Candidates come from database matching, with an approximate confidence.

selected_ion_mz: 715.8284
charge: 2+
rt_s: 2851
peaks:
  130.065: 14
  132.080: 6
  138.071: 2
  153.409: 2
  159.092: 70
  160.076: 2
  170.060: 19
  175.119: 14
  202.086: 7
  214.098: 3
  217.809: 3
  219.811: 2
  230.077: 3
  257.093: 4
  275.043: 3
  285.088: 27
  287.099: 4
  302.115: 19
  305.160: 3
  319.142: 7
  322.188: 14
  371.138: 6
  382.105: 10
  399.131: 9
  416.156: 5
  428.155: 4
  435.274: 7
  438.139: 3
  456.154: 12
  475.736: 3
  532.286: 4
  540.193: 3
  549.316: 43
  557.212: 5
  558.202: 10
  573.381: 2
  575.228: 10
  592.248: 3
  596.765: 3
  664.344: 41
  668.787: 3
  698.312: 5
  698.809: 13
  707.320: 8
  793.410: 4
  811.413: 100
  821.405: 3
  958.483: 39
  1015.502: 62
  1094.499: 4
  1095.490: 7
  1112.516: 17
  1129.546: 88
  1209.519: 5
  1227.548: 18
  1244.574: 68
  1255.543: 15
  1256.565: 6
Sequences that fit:
1. WDNGFFDNLFR - very high, 99%
Calculated monoisotopic mass: 1429.6415 Da
Precursor error: +0.5 ppm
Explained intensity: 75%
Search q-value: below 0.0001
Protein match: Catalase-peroxidase (katG, A0A0D8FQQ1)
Species: Ferrimicrobium acidiphilum
Residues the ladder does not order: none
Marked peaks:
159.092 → imm W
175.119 → y_1
230.077 → int DN
287.099 → int DNG
302.115 → b_2
305.160 → y_2-NH3
319.142 → int NGF
322.188 → y_2
399.131 → b_3-NH3
416.156 → b_3
435.274 → y_3
456.154 → b_4-NH3
532.286 → y_4-NH3
549.316 → y_4
664.344 → y_5
707.320 → precursor-NH3 2+
811.413 → y_6
958.483 → y_7
1015.502 → y_8
1112.516 → y_9-NH3
1129.546 → y_9
1227.548 → y_10-NH3
1244.574 → y_10

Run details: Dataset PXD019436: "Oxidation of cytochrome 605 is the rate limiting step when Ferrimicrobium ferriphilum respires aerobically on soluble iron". The analysed material came from Ferrimicrobium acidiphilum DSM 19497. Conditions of this sample: strain: DSM 19497; material: cells. Enzymatic digestion was performed using trypsin. Fragmentation by HCD; spectra measured on Orbitrap Fusion.